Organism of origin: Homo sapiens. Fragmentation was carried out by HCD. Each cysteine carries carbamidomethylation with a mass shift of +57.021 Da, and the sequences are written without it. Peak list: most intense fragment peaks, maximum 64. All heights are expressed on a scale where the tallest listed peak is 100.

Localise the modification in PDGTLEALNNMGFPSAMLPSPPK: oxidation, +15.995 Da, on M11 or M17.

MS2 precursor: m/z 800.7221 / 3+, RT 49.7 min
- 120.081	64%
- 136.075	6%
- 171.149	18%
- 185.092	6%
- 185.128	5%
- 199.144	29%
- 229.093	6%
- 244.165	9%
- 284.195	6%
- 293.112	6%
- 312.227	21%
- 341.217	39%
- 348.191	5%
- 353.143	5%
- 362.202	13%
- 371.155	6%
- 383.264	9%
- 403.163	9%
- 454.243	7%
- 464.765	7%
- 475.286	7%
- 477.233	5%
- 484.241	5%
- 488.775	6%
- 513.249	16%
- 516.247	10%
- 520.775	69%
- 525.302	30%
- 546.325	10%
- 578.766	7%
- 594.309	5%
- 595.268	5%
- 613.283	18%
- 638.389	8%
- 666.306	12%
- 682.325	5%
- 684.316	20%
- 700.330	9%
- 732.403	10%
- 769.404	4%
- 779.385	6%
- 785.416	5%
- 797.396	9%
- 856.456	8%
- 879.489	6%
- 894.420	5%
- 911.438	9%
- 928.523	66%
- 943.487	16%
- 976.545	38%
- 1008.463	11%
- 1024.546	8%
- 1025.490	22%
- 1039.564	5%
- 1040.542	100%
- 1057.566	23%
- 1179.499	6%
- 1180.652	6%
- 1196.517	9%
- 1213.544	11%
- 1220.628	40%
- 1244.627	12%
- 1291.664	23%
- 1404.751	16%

The ions y10++ at 520.775, y9 at 943.487 and y10 at 1040.542 fit M17 and not M11. PDGTLEALNNMGFPSAM(ox)LPSPPK, with M17 as the site.

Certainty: high, 99%
Peak annotations: 1040.542 y10, 520.775 y10++, 120.081 F immonium, 341.217 y3, 976.545 y10-CH4SO, 525.302 y5, 1025.490 b10, 684.316 b7, 613.283 b6, 943.487 y9, 1244.627 y12, 666.306 b7-H2O, 1008.463 b10-NH3, 1213.544 b12, 516.247 internal PSAM(ox)L, 797.396 b8, 244.165 y2, 911.438 b9, 403.163 internal PSAM(ox), 1196.517 b12-NH3, 856.456 y8, 638.389 y6, 229.093 internal NN, 185.092 a2, 488.775 y10-CH4SO++, 779.385 b8-H2O, 371.155 b4, 879.489 y9-CH4SO, 894.420 b9-NH3, 785.416 y7, 595.268 b6-H2O, 185.128 internal AL, 353.143 b4-H2O, 484.241 b5, 594.309 y11++, 769.404 a8